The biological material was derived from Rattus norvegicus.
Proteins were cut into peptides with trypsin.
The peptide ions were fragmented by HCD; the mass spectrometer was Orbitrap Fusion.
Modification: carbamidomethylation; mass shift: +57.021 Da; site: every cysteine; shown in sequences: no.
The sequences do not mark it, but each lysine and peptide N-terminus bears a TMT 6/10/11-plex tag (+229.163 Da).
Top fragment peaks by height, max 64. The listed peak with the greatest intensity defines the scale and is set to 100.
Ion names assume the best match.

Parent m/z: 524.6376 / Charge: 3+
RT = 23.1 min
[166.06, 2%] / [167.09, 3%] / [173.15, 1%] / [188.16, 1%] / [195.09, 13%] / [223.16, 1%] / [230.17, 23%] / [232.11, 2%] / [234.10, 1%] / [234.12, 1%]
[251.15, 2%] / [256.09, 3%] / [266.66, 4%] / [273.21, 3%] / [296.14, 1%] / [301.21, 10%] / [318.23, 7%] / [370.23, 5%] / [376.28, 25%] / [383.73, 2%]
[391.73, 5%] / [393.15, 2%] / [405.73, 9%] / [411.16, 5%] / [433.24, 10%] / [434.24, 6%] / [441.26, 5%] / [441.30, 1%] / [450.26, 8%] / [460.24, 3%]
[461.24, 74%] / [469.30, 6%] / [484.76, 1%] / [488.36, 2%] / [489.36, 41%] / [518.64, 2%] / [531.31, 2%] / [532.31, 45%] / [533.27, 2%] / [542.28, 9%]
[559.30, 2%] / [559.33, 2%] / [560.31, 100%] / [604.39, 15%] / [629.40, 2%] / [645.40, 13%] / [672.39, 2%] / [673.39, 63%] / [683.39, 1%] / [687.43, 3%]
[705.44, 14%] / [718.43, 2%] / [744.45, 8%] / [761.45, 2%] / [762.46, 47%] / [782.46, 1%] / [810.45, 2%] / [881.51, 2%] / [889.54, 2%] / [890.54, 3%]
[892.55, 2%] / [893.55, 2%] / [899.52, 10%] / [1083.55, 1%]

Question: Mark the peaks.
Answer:
376.28 y1
489.36 y2
604.39 y3
705.44 y4
762.46 y5
899.52 y6
450.26 y6^2+
301.21 b1
461.24 b2
560.31 b3
673.39 b4
810.45 b5
405.73 b5^2+
434.24 b6^2+
484.76 b7^2+
1083.55 b8
542.28 b8^2+
687.43 y4-H2O
744.45 y5-H2O
881.51 y6-H2O
441.26 y6-H2O^2+
533.27 b8-H2O^2+
273.21 a1
433.24 a2
532.31 a3
645.40 a4
782.46 a5
518.64 parent-H2O^3+
167.09 internal HG-CO
195.09 internal HG
223.16 internal IH-CO
251.15 internal IH
296.14 internal HGT
411.16 internal HGTD
230.17 intact tag

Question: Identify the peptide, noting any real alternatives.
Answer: ACVIHGTDLK
P(correct): 99%

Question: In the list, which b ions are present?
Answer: b1, b2, b3, b4, b5, b6, b7 and b8.

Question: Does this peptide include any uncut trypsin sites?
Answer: It has none.

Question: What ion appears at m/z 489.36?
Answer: m/z: 489.36 | Ion: y2 | Description: the last 2 residues (LK), charge 1+

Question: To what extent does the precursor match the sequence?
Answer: Calc. m/z 524.6375, error +0.2 ppm.